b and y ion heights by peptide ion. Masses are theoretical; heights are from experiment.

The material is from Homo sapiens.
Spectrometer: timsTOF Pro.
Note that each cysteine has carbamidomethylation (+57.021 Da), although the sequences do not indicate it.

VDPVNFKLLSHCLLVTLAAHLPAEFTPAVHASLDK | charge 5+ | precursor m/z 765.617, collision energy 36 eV
MZ: 262.140 | relInt: 798 | label: y2
MZ: 462.256 | relInt: 461 | label: y4
MZ: 469.259 | relInt: 508 | label: y9++
MZ: 519.783 | relInt: 727 | label: y10++
MZ: 525.267 | relInt: 662 | label: b5
MZ: 533.293 | relInt: 999 | label: y5
MZ: 593.317 | relInt: 609 | label: y11++
MZ: 670.352 | relInt: 650 | label: y6
MZ: 672.335 | relInt: 532 | label: b6
MZ: 693.357 | relInt: 863 | label: y13++
MZ: 741.883 | relInt: 656 | label: y14++
MZ: 769.420 | relInt: 390 | label: y7
MZ: 840.457 | relInt: 461 | label: y8
MZ: 866.954 | relInt: 473 | label: y16++
MZ: 913.514 | relInt: 550 | label: b8
MZ: 919.006 | relInt: 402 | label: b16++
MZ: 937.510 | relInt: 491 | label: y9
MZ: 994.534 | relInt: 360 | label: y19++
MZ: 1026.598 | relInt: 561 | label: b9
MZ: 1046.585 | relInt: 532 | label: b19++
MZ: 1094.592 | relInt: 532 | label: y21++
MZ: 1185.626 | relInt: 290 | label: y11
MZ: 1314.669 | relInt: 378 | label: y12
MZ: 1482.759 | relInt: 130 | label: y14

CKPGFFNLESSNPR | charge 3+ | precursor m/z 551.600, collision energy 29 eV
MZ: 386.215 | relInt: 635 | label: y3
MZ: 443.207 | relInt: 457 | label: b4
MZ: 473.247 | relInt: 655 | label: y4
MZ: 482.739 | relInt: 721 | label: b8++
MZ: 560.279 | relInt: 596 | label: y5
MZ: 590.276 | relInt: 397 | label: b5
MZ: 682.833 | relInt: 661 | label: y12++
MZ: 689.321 | relInt: 999 | label: y6
MZ: 691.314 | relInt: 708 | label: b12++
MZ: 737.344 | relInt: 529 | label: b6
MZ: 802.405 | relInt: 410 | label: y7
MZ: 851.387 | relInt: 463 | label: b7
MZ: 916.448 | relInt: 622 | label: y8
MZ: 964.471 | relInt: 615 | label: b8

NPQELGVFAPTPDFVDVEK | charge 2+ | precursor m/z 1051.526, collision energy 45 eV
MZ: 469.204 | relInt: 109 | label: b4
MZ: 582.288 | relInt: 638 | label: b5
MZ: 589.319 | relInt: 781 | label: y5
MZ: 639.310 | relInt: 999 | label: b6
MZ: 736.388 | relInt: 495 | label: y6
MZ: 738.378 | relInt: 957 | label: b7
MZ: 885.446 | relInt: 479 | label: b8
MZ: 948.467 | relInt: 361 | label: y8
MZ: 956.484 | relInt: 420 | label: b9
MZ: 1053.536 | relInt: 907 | label: b10
MZ: 1146.568 | relInt: 512 | label: y10
MZ: 1217.605 | relInt: 730 | label: y11
MZ: 1364.673 | relInt: 252 | label: y12
MZ: 1366.664 | relInt: 319 | label: b13

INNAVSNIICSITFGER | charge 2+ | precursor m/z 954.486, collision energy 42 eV
MZ: 342.177 | relInt: 650 | label: b3
MZ: 361.183 | relInt: 779 | label: y3
MZ: 413.214 | relInt: 991 | label: b4
MZ: 508.251 | relInt: 763 | label: y4
MZ: 512.283 | relInt: 544 | label: b5
MZ: 599.315 | relInt: 512 | label: b6
MZ: 609.299 | relInt: 317 | label: y5
MZ: 713.358 | relInt: 309 | label: b7
MZ: 722.383 | relInt: 609 | label: y6
MZ: 809.415 | relInt: 382 | label: y7
MZ: 826.442 | relInt: 747 | label: b8
MZ: 939.526 | relInt: 390 | label: b9
MZ: 969.446 | relInt: 999 | label: y8
MZ: 1082.530 | relInt: 447 | label: y9
MZ: 1195.614 | relInt: 292 | label: y10
MZ: 1309.657 | relInt: 227 | label: y11
MZ: 1396.689 | relInt: 512 | label: y12
MZ: 1495.757 | relInt: 284 | label: y13